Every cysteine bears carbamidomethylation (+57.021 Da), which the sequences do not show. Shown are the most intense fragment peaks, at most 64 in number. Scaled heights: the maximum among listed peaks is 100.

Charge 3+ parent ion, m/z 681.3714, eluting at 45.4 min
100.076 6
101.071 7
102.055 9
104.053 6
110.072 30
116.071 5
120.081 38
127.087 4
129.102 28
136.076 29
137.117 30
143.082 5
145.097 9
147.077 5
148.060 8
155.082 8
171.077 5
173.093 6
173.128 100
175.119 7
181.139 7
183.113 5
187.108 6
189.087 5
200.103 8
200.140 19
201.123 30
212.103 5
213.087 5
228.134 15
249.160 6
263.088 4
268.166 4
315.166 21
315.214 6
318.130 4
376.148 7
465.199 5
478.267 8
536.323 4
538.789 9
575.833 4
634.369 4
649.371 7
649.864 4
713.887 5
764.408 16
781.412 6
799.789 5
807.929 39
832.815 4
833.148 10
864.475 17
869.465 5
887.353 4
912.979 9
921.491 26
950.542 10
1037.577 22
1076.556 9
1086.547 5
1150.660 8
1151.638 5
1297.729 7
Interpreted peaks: 478.267 (y4), 634.369 (y5), 950.542 (y8), 1037.577 (y9), 1150.660 (y10), 575.833 (y10^2), 1297.729 (y11), 649.371 (y11^2), 713.887 (y12^2), 764.408 (y13^2), 807.929 (y14^2), 864.475 (y15^2), 921.491 (y16^2), 201.123 (b2), 315.166 (b3), 912.979 (b16^2), 129.102 (y1-H2O), 200.140 (y2-H2O), 183.113 (b2-H2O), 173.128 (a2), 171.077 (internal ST-H2O), 189.087 (internal ST), 228.134 (internal LN), 318.130 (internal STE), 465.199 (internal STEF), 102.055 (immonium E), 120.081 (immonium F), 136.076 (immonium Y)
Proposed sequence: SLNLSTEFISSTKRPYAK
Probability: 99%
Mods: none | Chemical formula: C91H148N24O29 | Monoisotopic mass: 2041.0844 Da | Precursor mass error: +3.9 ppm | Matched intensity: 65% | Bonds covered: 12 of 17 | From protein: Serpin B5 (SERPINB5, P36952)

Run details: The analysed material came from Homo sapiens. Conditions of this sample: material: cell lysate; method: SILAC, Q Exactive; silac pair: MCF-10A vs MCF-7. Cleavage enzyme: trypsin. Fragmentation technique: HCD.